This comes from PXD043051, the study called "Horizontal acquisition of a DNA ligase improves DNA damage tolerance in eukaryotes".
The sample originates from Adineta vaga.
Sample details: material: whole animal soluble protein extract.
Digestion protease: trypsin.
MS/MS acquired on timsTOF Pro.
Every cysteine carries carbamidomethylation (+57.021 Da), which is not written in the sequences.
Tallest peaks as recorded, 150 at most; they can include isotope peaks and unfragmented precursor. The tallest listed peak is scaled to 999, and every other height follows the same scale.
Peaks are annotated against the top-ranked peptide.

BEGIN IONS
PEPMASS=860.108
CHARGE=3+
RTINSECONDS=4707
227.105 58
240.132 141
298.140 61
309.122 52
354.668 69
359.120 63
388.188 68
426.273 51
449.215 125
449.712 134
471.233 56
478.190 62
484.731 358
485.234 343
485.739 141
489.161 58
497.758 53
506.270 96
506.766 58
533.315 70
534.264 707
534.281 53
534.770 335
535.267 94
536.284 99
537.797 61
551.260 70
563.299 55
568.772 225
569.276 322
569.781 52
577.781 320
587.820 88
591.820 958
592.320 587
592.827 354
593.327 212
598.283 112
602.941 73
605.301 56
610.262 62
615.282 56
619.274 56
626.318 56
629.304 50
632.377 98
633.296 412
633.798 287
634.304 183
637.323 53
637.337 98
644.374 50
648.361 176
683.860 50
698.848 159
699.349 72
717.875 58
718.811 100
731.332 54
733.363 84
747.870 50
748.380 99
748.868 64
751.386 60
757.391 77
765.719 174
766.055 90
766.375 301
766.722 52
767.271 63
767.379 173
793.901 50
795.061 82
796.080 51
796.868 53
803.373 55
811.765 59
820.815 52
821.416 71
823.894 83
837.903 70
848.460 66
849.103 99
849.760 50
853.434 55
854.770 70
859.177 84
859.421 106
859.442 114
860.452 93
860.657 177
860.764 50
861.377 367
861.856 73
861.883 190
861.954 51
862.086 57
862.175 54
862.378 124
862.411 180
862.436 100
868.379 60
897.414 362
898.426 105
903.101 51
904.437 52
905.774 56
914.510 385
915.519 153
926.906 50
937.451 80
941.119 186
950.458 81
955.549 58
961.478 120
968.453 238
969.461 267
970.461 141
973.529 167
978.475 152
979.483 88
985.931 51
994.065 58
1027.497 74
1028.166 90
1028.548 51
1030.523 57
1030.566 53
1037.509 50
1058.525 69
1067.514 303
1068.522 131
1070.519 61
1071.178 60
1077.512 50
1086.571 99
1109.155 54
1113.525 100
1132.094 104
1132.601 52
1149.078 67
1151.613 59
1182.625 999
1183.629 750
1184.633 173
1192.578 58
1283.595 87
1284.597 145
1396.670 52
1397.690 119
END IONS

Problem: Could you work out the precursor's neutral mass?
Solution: Using (m/z − 1.00728) × 3, the mass is 2577.302 Da.

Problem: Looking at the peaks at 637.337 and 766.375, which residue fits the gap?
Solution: Delta = 129.038; match: glutamate (E) (residue mass 129.043).

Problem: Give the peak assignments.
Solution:
533.315	y4
632.377	y5
914.510	y8
1028.548	y9
1182.625	y11
591.820	y11^2
648.361	y12^2
536.284	b5
637.337	b6
766.375	b7
897.414	b8
449.215	b8^2
968.453	b9
484.731	b9^2
1067.514	b10
534.264	b10^2
577.781	b11^2
1283.595	b12
1396.670	b13
698.848	b13^2
506.270	y9-NH3^2
534.281	y10-H2O^2
568.772	b11-H2O^2
633.296	b12-H2O^2
823.894	b16-H2O^2
471.233	int. NAVW
551.260	int. PGNPNA
449.712	b8^2+i
485.234	b9^2+i
485.739	b9^2+2i
534.770	b10^2+i
535.267	b10^2+2i
592.320	y11^2+i
633.798	b12-H2O^2+i
634.304	b12-H2O^2+2i
699.349	b13^2+i
767.379	b7+i
915.519	y8+i
969.461	b9+i
970.461	b9+2i
1068.522	b10+i
1183.629	y11+i
1184.633	y11+2i

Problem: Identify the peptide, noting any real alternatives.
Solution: HGLEVTEMAVSELPGNPNAVWTVK
Match probability: 99%
Also possible: nothing close

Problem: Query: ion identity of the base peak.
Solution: m/z: 1182.625 | Ion: y11 | Description: the last 11 residues (PGNPNAVWTVK), charge 1+

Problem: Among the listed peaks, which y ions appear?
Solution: y4, y5, y8, y9, y11 and y12.

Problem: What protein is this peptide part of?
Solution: Splicing factor 3B subunit 3 (EDS130_LOCUS5454, A0A813TTW7, Adineta ricciae), residues 985 to 1008 (shared; other genes: 1).